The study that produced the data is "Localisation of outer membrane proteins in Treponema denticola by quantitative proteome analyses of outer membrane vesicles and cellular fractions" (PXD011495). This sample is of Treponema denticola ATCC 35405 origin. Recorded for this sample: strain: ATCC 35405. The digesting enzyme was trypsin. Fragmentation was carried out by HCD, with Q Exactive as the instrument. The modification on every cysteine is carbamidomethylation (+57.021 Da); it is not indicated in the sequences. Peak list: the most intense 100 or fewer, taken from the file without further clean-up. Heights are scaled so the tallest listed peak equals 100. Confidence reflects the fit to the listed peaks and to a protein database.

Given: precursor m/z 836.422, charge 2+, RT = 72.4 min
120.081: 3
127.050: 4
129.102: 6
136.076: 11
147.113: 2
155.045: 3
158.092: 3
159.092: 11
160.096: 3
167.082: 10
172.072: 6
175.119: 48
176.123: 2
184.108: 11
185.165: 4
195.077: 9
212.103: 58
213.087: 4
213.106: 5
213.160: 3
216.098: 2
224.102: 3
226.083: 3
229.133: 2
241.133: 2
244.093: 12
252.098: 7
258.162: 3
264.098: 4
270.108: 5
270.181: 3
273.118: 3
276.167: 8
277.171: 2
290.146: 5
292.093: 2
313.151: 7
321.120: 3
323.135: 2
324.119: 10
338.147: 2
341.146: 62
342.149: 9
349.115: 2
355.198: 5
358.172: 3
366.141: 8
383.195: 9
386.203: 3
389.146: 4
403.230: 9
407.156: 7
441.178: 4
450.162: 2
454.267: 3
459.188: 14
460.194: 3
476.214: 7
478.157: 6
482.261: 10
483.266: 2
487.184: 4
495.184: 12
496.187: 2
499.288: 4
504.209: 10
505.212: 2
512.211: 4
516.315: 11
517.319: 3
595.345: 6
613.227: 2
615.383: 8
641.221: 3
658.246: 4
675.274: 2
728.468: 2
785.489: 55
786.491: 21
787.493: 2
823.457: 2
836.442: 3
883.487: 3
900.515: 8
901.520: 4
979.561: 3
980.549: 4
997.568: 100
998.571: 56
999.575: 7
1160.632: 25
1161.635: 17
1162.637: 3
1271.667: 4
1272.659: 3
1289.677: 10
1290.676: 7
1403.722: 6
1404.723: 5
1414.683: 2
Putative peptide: GNPNEYPDGLVILDR, probability 0.99
Modified residues: none
Elemental formula: C73H114N20O25
Calculated mass: 1670.8264 Da
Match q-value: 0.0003
Source protein: TPM domain-containing protein (TDE_2528, Q73JY5)
Organism: Treponema denticola
Observed mass: 1670.829 Da
Order not shown by the fragments: G1-N2
Peaks accounted for:
175.119,y1
290.146,y2
403.230,y3
516.315,y4
615.383,y5
728.468,y6
785.489,y7
900.515,y8
997.568,y9
499.288,y9++
1160.632,y10
1289.677,y11
1403.722,y12
172.072,b2
512.211,b5
675.274,b6
158.092,y1-NH3
273.118,y2-NH3
386.203,y3-NH3
883.487,y8-NH3
979.561,y9-H2O
980.549,y9-NH3
1271.667,y11-H2O
155.045,b2-NH3
252.098,b3-NH3
366.141,b4-NH3
495.184,b5-NH3
658.246,b6-NH3
241.133,a3
184.108,int(NP-CO)
185.165,int(LV-CO)
212.103,int(NP)
213.087,int(PD)
213.160,int(LV)
216.098,int(NE-CO)
226.083,int(NE-H2O)
244.093,int(NE)
270.108,int(PDG)
270.181,int(GLV)
323.135,int(PNE-H2O)
341.146,int(PNE)
383.195,int(PDGL)
389.146,int(NEY-H2O)
407.156,int(NEY)
482.261,int(PDGLV)
504.209,int(PNEY)
595.345,int(PDGLVI)
136.076,immonium Y
176.123,y1 iso1
213.106,int(NP) iso1
342.149,int(PNE) iso1
483.266,int(PDGLV) iso1
496.187,b5-NH3 iso1
505.212,int(PNEY) iso1
517.319,y4 iso1
786.491,y7 iso1
787.493,y7 iso2
901.520,y8 iso1
998.571,y9 iso1
999.575,y9 iso2
1161.635,y10 iso1
1162.637,y10 iso2
1290.676,y11 iso1
1404.723,y12 iso1